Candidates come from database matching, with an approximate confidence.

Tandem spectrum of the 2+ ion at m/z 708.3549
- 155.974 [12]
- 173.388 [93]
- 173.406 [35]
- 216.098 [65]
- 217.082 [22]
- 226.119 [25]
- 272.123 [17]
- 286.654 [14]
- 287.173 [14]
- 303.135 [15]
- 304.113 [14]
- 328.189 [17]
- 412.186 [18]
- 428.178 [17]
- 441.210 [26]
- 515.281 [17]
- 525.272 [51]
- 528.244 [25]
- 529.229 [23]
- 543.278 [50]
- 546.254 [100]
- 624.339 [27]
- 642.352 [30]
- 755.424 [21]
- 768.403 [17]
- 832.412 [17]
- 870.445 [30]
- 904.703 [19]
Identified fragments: {"546.254": "y5", "216.098": "b3 +SAG", "543.278": "b6 +VDL", "642.352": "b7 +V", "755.424": "b8 +L", "870.445": "b9 +D", "217.082": "y2-17", "303.135": "y3-18", "304.113": "y3-17", "528.244": "y5-18", "529.229": "y5-17", "412.186": "b5-18", "525.272": "b6-18", "624.339": "b7-18", "515.281": "a6", "226.119": "internal PQ", "272.123": "internal GVD", "328.189": "internal VDL", "428.178": "internal DPQS", "441.210": "internal PQSQ"}
Candidate peptides:
#1 SAGVDLVLDPQSQS | probable
Calculated monoisotopic mass: 1414.6940 Da; Mass error: +0.9 ppm; Explained intensity: 73%; Backbone bonds with an ion: 5 of 13; Organism: Ferrimicrobium acidiphilum; Observed mass: 1414.695 Da; Cleavage: one end was not made by the enzyme

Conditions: Organism of origin: Ferrimicrobium acidiphilum DSM 19497. Sample conditions: run type: fraction series; strain: DSM 19497; material: cells; fraction: basic reverse phase fraction 06. Proteolytic enzyme: trypsin. Instrument: Orbitrap Fusion, HCD.